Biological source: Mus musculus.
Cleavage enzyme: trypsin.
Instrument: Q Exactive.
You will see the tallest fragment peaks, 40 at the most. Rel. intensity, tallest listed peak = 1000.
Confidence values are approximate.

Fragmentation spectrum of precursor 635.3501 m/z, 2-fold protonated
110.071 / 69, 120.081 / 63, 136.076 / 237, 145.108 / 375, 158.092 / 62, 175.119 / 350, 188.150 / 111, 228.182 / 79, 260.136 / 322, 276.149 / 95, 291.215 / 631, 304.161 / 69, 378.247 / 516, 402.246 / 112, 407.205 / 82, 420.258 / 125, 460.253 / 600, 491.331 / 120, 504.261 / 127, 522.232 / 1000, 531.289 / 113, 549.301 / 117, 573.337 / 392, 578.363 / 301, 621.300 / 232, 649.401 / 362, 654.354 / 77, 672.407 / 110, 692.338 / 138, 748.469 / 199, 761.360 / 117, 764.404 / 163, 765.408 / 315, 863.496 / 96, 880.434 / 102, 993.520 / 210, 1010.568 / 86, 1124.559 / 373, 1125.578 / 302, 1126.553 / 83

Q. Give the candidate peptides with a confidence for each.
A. (itraq4)-DFDVASISK(itraq4)
ID confidence: high
Close rivals: none close

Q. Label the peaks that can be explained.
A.
imm. F: 120.081
cleaved tag: 145.108
b1: 260.136
y1: 291.215
y2: 378.247
b2: 407.205
y3: 491.331
b3: 522.232
y4: 578.363
b4: 621.300
y5: 649.401
b5: 692.338
y6: 748.469
b6-H2O: 761.360
y7: 863.496
y8: 1010.568

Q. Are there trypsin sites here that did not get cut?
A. Missed cleavages: none.

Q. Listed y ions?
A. y1, y2, y3, y4, y5, y6, y7 and y8.